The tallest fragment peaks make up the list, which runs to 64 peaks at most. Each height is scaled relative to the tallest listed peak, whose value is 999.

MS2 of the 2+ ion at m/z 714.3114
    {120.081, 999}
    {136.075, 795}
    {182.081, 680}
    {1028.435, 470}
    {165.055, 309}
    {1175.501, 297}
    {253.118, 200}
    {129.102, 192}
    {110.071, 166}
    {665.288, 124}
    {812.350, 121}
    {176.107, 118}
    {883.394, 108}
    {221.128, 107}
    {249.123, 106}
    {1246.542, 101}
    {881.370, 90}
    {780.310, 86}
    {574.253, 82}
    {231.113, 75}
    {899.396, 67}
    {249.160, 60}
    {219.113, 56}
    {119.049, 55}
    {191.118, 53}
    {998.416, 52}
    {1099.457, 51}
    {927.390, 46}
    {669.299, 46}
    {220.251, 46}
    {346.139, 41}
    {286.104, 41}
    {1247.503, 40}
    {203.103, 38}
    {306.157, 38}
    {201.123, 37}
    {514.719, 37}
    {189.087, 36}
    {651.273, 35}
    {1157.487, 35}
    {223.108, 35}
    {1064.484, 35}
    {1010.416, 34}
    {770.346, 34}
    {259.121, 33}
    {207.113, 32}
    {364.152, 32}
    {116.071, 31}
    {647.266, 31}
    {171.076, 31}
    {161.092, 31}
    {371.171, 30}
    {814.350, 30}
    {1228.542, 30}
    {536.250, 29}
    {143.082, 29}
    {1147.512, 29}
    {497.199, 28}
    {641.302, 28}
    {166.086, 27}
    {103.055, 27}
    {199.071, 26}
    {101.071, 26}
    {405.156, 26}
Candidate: FTDPAHTEEFAY
Assignment confidence: 0.99
Modifications: none | Precursor error: +2.9 ppm | Matched intensity: 69% | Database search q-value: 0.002 | Species: Homo sapiens | Residues whose order the peaks leave open: F1-T2, P4-H6
Annotation: y1 at 182.081, y2 at 253.118, b2 at 249.123, b3 at 364.152, b6 at 669.299, b7 at 770.346, b8 at 899.396, b9 at 1028.435, b9(2+) at 514.719, b10 at 1175.501, b11 at 1246.542, b2-18 at 231.113, b3-18 at 346.139, b9-18 at 1010.416, b10-18 at 1157.487, a2 at 221.128, a6 at 641.302, a10 at 1147.512, FA-28 internal at 191.118, FA internal at 219.113, PAH internal at 306.157, HTEE internal at 497.199, PAHTE internal at 536.250, PAHTEE internal at 665.288, immonium H at 110.071, immonium F at 120.081, immonium Y at 136.075

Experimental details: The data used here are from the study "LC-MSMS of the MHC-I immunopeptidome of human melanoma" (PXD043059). The specimen is from Homo sapiens. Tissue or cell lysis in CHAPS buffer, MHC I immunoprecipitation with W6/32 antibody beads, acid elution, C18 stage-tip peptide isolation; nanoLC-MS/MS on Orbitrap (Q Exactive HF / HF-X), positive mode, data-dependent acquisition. Sample details: extract: MHC class I immunoprecipitated peptides. The analysis was done without digesting the sample with a protease.